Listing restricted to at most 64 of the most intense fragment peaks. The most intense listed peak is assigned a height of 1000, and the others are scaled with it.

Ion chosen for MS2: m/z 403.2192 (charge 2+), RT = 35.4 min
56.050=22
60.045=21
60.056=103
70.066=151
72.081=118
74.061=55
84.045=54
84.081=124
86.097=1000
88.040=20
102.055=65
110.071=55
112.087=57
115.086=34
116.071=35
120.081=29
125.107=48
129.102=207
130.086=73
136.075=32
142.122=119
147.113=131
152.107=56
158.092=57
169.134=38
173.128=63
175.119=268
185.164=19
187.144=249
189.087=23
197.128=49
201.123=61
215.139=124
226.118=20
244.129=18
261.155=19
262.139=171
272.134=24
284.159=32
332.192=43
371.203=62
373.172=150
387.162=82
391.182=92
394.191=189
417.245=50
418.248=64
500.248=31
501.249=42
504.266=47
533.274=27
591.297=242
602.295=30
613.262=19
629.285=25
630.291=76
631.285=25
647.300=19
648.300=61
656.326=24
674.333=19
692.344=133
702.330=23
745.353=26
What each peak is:
- 147.113: y1 +K
- 262.139: y2 +D
- 391.182: y3 +E
- 504.266: y4 +I
- 591.297: y5 +S
- 692.344: y6 +T
- 215.139: b2 +LT
- 129.102: y1-H2O
- 130.086: y1-NH3
- 244.129: y2-H2O
- 373.172: y3-H2O
- 674.333: y6-H2O
- 197.128: b2-H2O
- 284.159: b3-H2O
- 187.144: a2
- 173.128: internal SI-CO
- 189.087: internal TS
- 201.123: internal SI
- 60.045: imm. S
- 74.061: imm. T
- 84.045: imm. E-H2O
- 84.081: imm. K-NH3
- 86.097: imm. L/I
- 88.040: imm. D
- 102.055: imm. E
Call: LTSIEDK (99%)
Elemental formula: C34H60N8O14
Theoretical neutral mass: 804.4229 Da
Mass error: +1.2 ppm
Share of listed intensity explained: 59%
Bond coverage: 6 of 6
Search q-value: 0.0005
Observed mass: 804.424 Da
Order not fixed by the main ion series: none

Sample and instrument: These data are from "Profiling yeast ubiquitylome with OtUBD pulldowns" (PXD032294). Species sampled: Saccharomyces cerevisiae. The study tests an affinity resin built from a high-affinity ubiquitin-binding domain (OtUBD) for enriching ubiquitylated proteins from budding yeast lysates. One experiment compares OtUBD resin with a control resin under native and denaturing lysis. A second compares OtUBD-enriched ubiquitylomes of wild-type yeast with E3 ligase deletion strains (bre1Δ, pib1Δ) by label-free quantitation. The sample: material: whole cell lysate, affinity pulldown eluate; medium: YPD; time: mid-exponential phase. The digesting enzyme was trypsin. Which instrument? Q Exactive.